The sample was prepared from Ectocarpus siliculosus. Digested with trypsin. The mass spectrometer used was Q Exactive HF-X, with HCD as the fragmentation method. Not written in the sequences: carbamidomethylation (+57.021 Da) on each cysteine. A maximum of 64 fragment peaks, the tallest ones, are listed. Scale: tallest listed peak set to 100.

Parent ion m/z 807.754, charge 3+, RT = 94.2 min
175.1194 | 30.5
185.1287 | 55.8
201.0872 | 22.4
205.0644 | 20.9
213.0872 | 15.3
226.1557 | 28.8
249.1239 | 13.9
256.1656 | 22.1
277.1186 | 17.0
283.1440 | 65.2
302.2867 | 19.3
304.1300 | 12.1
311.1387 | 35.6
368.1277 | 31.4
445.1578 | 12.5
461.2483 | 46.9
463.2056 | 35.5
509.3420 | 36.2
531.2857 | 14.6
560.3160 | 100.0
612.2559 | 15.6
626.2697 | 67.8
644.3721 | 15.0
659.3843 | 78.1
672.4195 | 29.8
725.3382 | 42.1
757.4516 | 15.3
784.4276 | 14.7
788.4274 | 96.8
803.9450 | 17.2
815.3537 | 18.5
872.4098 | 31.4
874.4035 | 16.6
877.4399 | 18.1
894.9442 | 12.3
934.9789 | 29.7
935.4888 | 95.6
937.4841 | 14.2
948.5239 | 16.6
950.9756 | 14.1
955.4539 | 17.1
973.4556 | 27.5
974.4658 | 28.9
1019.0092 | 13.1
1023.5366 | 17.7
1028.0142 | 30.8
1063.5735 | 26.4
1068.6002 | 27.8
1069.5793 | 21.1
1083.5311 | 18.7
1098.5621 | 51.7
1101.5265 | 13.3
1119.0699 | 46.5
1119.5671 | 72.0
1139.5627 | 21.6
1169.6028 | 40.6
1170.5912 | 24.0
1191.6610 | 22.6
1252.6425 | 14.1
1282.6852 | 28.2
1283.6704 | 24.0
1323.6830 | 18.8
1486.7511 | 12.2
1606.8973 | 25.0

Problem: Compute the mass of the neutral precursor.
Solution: 2420.240 Da, calculated as (m/z − 1.00728) × 3.

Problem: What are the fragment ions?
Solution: y(5) 560.3160; y(7) 788.4274; y(8) 935.4888; y(6) 659.3843; y(19)^2+i 1119.5671; internal-YF-CO 283.1440; b(2) 185.1287; y(9) 1098.5621; y(4) 461.2483; y(19)^2 1119.0699; y(10) 1169.6028; internal-PKVLA 509.3420; internal-YF 311.1387; y(1) 175.1194; internal-PK 226.1557; y(11) 1282.6852; y(14) 1606.8973; internal-AE 201.0872; b(3) 256.1656; b(10) 1139.5627; b(12) 1323.6830; y(18)^2 1083.5311; b(7) 815.3537; y(14)^2 803.9450; internal-FE 277.1186; b(11) 1252.6425; internal-FE-CO 249.1239; y(17)^2 1019.0092; internal-AEED 445.1578; b(13) 1486.7511

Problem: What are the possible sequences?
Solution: {"AIAEEDWPKVLAYFEVVNTAR": 0.99}